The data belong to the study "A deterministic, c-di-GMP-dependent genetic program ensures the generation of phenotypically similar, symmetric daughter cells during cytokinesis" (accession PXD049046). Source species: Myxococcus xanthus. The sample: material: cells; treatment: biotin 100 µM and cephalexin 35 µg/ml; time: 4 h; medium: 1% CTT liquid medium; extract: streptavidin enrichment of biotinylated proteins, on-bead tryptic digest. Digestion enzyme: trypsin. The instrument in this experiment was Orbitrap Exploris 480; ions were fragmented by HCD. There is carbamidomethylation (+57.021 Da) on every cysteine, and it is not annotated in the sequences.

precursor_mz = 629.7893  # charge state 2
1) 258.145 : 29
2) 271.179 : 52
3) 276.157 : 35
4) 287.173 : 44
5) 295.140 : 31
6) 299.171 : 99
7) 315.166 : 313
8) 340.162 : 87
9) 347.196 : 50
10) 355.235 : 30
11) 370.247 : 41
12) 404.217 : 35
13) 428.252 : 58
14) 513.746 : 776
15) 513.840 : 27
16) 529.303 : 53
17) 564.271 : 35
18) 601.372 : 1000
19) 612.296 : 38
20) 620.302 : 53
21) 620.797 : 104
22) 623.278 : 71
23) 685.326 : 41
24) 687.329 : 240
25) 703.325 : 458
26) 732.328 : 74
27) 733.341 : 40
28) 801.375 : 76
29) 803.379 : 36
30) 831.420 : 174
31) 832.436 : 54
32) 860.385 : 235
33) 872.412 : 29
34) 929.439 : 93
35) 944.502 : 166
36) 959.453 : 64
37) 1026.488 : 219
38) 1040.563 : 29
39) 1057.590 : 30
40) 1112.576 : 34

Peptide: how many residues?
12 residues long.

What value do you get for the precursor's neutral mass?
Evaluating 2 × (m/z − 1.00728) gives 1257.564 Da.

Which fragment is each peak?
  276.157 y2 +EK
  404.217 y3 +Q
  687.329 y6 +PAD
  801.375 y7 +N
  872.412 y8 +A
  929.439 y9 +G
  1026.488 y10 +P
  513.746 y10++
  564.271 y11++ +T
  258.145 y2-H2O
  340.162 internal PGAN

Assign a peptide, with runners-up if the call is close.
MTPGANPADQEK [99%]
Likely interfering peptide: SNIIKPGSDAEK, 2+, precursor 629.84. Ions: b3 315.166, y3 347.196, b4 428.252, y7 703.325, y8 831.420, y9 944.502, y10 1057.590